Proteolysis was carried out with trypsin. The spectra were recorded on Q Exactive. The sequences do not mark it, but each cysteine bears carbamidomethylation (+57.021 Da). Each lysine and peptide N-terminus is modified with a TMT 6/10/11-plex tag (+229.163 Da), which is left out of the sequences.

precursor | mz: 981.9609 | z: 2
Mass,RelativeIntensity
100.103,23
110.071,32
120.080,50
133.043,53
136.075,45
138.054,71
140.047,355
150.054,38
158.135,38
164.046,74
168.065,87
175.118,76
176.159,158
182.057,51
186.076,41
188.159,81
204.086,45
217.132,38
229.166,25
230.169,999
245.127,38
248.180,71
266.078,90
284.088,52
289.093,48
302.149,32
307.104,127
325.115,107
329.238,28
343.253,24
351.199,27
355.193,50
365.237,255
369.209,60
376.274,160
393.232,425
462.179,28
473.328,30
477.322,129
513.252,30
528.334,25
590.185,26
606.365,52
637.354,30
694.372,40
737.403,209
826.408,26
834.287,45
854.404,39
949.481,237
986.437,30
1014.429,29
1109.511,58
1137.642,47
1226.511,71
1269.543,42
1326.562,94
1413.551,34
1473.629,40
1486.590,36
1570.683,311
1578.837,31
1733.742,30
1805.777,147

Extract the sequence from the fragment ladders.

The precursor's neutral mass is 1961.907 Da, given m/z 981.9609 and charge 2+.

Starting from water plus a proton (19.018), the y series reads from the C-terminus:
y1 376.274: +357.256 = K(+229.16)
y2 477.322: +101.048 = T
y3 606.365: +129.043 = E
y4 737.403: +131.038 = M
y6 949.481: +212.078 = a gap that could be D + P
y7 1109.511: +160.030 = C(+57.02)
y8 1269.543: +160.032 = C(+57.02)
y9 1326.562: +57.019 = G
y10 1473.629: +147.067 = F
y11 1570.683: +97.054 = P
Delta mass, final y ion to intact peptide (MH+): 392.23 = Y with the terminal +229.16

b ladder from the N-terminus, baseline proton = 1.007:
b1 393.232: +392.225 = Y with the terminal +229.16
b3 637.354: +244.122 = a gap that could be F + P, or L/I + M
b4 694.372: +57.018 = G
b5 854.404: +160.032 = C(+57.02)
b6 1014.429: +160.025 = C(+57.02)
b8 1226.511: +212.082 = a gap that could be D + P
b10 1486.590: +260.079 = a gap that could be E + M
Final b -> MH+ less water: 458.31 = a gap that could be K(+229.16) + T

Combined: YPFGCC[212.082]METK. These steps give only the mass of each gap.

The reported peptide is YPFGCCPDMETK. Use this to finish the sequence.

The gap of 212.082 is PD, calculated 212.080.
Total: 1961.909 Da calculated, 1961.907 Da from the precursor.

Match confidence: 99%
Peaks accounted for:
- 120.08: F immonium
- 133.04: C(cam) immonium
- 136.08: Y immonium
- 230.17: whole tag
- 302.15: internal PFG
- 365.24: a1
- 376.27: y1
- 393.23: b1
- 462.18: internal PFGC
- 477.32: y2
- 606.37: y3
- 637.35: b3
- 694.37: b4
- 737.40: y4
- 826.41: a5
- 854.40: b5
- 949.48: y6
- 986.44: a6
- 1014.43: b6
- 1109.51: y7
- 1226.51: b8
- 1269.54: y8
- 1326.56: y9
- 1473.63: y10
- 1486.59: b10
- 1570.68: y11